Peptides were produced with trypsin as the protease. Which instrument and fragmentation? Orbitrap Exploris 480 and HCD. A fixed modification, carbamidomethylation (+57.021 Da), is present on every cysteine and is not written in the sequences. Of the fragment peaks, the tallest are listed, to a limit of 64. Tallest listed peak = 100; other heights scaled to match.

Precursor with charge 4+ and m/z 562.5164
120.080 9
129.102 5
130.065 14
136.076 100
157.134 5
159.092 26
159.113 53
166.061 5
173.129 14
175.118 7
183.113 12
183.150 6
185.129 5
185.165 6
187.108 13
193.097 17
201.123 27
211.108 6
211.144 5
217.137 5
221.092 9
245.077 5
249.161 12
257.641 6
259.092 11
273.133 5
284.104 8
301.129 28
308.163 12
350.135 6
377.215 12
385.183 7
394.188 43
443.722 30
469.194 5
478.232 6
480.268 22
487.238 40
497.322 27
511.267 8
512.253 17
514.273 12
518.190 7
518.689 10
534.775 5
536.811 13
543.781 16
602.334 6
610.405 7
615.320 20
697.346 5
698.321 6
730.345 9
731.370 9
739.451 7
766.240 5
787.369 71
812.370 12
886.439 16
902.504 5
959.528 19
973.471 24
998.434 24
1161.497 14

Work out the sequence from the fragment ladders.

Converting the precursor at m/z 562.5164 (4+) to neutral mass gives 2246.036 Da.

y series, read from the C-terminus, beginning at water plus a proton (19.018):
y1 175.118: +156.100 = R
y3 377.215: +202.097 = perhaps A + M, or T + T (order unknown)
y4 514.273: +137.058 = H
y5 615.320: +101.047 = T
y6 730.345: +115.025 = D
y7 787.369: +57.024 = G
y8 886.439: +99.070 = V
y9 973.471: +87.032 = S
Delta mass, final y ion to intact peptide (MH+): 1273.57 = residues left unassigned

b ions, from the N-terminus, starting at a proton (1.007):
b2 301.129: +300.122 = perhaps H + Y, or N + W (order unknown)
b4 511.267: +210.138 = perhaps L/I + P (order unknown)
b5 697.346: +186.079 = W
b6 812.370: +115.024 = D
b(n) 998.434: +186.064 = perhaps W, or A + D, or E + G (order unknown)
b(n) 1161.497: +163.063 = Y

Between the cleavages of b 1161.497 and y 973.471, by the precursor mass: 113.08 = L/I

Reading, N- to C-terminus: [gap 300.122][gap 210.138]WD[gap 186.064]YLSVGDTH[gap 202.097]R (unresolved stretches are given as masses). Leu and Ile weigh the same, so both are written L.

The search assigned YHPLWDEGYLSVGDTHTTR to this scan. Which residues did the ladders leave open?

- YH: calculated 300.122, observed 300.122
- PL: calculated 210.137, observed 210.138
- EG: calculated 186.064, observed 186.064
- TT: calculated 202.095, observed 202.097
The whole peptide comes to 2246.039 Da, against 2246.036 measured.

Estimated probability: 0.99
Fragment annotation:
y(1) 175.118
y(3) 377.215
y(4) 514.273
y(4)++ 257.641
y(5) 615.320
y(5)++ 308.163
y(6) 730.345
y(7) 787.369
y(7)++ 394.188
y(8) 886.439
y(8)++ 443.722
y(9) 973.471
y(9)++ 487.238
y(10)++ 543.781
b(2) 301.129
b(4) 511.267
b(5) 697.346
b(6) 812.370
b(8) 998.434
b(9) 1161.497
y(7)-H2O++ 385.183
y(9)-H2O++ 478.232
y(10)-H2O++ 534.775
a(2) 273.133
internal SV-CO 159.113
internal LS-CO 173.129
internal LS-H2O 183.113
internal PL-CO 183.150
internal SV 187.108
internal GY-CO 193.097
internal LS 201.123
internal PL 211.144
internal GY 221.092
internal DE 245.077
internal EGY 350.135
internal PLWD 512.253
Y immonium 136.076
W immonium 159.092